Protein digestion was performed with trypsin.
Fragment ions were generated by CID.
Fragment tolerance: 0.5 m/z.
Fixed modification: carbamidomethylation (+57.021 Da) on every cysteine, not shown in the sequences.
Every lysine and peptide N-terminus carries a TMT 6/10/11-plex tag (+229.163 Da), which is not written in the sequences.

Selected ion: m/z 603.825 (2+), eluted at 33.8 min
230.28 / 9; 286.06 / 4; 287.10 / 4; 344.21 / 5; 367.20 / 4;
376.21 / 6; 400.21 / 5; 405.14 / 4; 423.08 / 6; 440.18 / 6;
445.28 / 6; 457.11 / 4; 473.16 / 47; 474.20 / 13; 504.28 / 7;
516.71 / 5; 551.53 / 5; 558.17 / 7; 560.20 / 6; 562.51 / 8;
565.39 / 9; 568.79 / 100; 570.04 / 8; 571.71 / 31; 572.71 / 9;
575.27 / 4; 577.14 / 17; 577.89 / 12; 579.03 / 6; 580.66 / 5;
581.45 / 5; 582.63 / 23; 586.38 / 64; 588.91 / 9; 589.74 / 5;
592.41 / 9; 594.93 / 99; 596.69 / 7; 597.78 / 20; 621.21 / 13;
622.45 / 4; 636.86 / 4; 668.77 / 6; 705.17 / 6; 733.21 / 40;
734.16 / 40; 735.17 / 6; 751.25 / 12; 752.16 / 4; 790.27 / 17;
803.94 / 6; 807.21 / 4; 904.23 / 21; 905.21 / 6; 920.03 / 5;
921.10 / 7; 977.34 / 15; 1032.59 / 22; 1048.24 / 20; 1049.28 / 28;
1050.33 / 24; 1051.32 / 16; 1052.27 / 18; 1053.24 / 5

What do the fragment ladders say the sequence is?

Neutral precursor mass: 1205.635 Da, from m/z 603.825 at charge 2+.

From the N-terminus, the b series, with one proton (1.007) as its origin:
b? 344.21: +343.20 = perhaps N, or G + G, after taking off the terminal +229.16
b? 473.16: +128.95 = E
b? 586.38: +113.22 = L/I
b? 733.21: +146.83 = F
b? 790.27: +57.06 = G
b? 904.23: +113.96 = N
b? 1032.59: +128.36 = Q
Beyond the last b ion, up to the whole peptide (MH+, less water): 156.04 = R

From these steps alone: {343.20}ELFGNQR. Leu and Ile weigh the same, so both are written L.

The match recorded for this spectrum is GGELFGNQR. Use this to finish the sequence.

343.20: [TMT6plex]-GG, 343.206 by calculation
Peptide mass: 1205.636 Da (calculated).

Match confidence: 99%
Peak assignments: y2-NH3 = 286.06 | b2 = 344.21 | a3 = 445.28 | y4-NH3 = 457.11 | b3 = 473.16 | b4 = 586.38 | precursor-H2O++ = 594.93 | y5 = 621.21 | b5 = 733.21 | y6 = 734.16 | y6 M+1 = 735.17 | b6 = 790.27 | b7 = 904.23 | b7 M+1 = 905.21 | b8 = 1032.59